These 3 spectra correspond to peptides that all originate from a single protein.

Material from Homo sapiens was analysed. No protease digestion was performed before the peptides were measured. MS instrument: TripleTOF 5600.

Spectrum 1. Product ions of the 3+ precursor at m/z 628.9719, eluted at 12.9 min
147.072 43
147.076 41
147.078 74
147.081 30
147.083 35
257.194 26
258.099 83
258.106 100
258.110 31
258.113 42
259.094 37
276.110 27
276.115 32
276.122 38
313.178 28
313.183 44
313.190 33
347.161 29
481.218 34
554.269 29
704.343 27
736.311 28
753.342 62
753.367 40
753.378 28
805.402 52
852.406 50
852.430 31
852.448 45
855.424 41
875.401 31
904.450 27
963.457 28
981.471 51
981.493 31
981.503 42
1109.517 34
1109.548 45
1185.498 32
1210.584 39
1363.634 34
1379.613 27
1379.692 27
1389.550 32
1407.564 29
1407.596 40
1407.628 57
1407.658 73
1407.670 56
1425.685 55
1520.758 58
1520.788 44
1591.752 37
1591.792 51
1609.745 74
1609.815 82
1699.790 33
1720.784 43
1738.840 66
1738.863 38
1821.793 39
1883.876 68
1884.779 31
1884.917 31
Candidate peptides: {"DPSKPGGNVEGATQSLAEQ": 0.99}
Fragment assignments:
y(1): 147.076
y(2)-H2O: 258.110
y(2)-NH3: 259.094
y(2): 276.122
int PSK: 313.190
y(3): 347.161
int PGGNVE: 554.269
b(15)-H2O 2+: 704.343
b(8): 753.367
b(17) 2+: 805.402
b(9): 852.430
y(9): 904.450
b(10)-H2O: 963.457
b(10): 981.471
b(12): 1109.517
b(13): 1210.584
b(15)-H2O: 1407.658
b(15): 1425.685
b(16)-H2O: 1520.758
b(17)-H2O: 1591.792
b(17): 1609.815
b(18): 1738.840
precursor: 1884.917

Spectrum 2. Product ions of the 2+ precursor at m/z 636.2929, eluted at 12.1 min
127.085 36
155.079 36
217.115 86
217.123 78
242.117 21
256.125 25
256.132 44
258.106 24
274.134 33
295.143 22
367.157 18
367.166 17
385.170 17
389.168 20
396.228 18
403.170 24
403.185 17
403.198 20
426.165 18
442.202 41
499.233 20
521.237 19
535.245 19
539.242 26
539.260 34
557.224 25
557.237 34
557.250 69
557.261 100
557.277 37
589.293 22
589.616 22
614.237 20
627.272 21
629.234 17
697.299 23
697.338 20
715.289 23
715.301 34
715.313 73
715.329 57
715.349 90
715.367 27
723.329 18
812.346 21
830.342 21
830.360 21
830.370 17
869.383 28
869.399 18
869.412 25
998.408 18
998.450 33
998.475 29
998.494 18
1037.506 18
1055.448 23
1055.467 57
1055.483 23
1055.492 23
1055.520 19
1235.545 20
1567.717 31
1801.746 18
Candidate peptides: {"GPSSLDPSQEGPT": 0.99}
Fragment assignments:
a(2): 127.085
b(2): 155.079
y(2): 217.115
b(3): 242.117
y(3)-H2O: 256.132
y(3): 274.134
y(4)-H2O: 385.170
y(4): 403.185
int PSQE: 442.202
b(6)-H2O: 539.242
b(6): 557.261
precursor-H2O 2+: 627.272
y(7)-H2O: 697.299
y(7): 715.329
b(8)-H2O: 723.329
y(8)-H2O: 812.346
y(8): 830.360
b(9): 869.399
b(10): 998.450
b(11): 1055.467

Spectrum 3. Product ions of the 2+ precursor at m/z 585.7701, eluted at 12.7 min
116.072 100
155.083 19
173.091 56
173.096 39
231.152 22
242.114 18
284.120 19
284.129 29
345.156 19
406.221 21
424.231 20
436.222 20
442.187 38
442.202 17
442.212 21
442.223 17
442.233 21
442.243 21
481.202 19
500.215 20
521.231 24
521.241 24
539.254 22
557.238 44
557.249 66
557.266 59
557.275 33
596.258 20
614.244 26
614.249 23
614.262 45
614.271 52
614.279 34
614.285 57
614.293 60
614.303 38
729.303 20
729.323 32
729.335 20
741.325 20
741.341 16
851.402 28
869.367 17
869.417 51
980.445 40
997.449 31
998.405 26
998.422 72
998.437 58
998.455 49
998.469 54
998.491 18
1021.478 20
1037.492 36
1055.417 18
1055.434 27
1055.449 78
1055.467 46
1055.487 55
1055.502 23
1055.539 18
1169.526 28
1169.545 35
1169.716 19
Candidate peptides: {"GPSSLDPSQEGP": 0.99}
Fragment assignments:
y(1): 116.072
b(2): 155.083
y(2): 173.091
b(3): 242.114
y(3)-H2O: 284.120
b(5)-H2O: 424.231
int PSQE: 442.187
b(5): 442.233
y(5)-NH3: 500.215
b(6)-H2O: 539.254
b(6): 557.249
y(6)-H2O: 596.258
y(6): 614.279
y(7): 729.303
b(8): 741.341
b(9)-H2O: 851.402
b(9): 869.417
b(10)-H2O: 980.445
b(10): 998.437
b(11)-H2O: 1037.492
b(11): 1055.467

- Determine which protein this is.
  Sequestosome-1 (SQSTM1, Q13501).

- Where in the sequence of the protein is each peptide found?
  DPSKPGGNVEGATQSLAEQ (292-310), GPSSLDPSQEGP (363-374), GPSSLDPSQEGPT (363-375).

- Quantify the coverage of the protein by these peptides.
  Covered: 32 of 440 residues = 7%.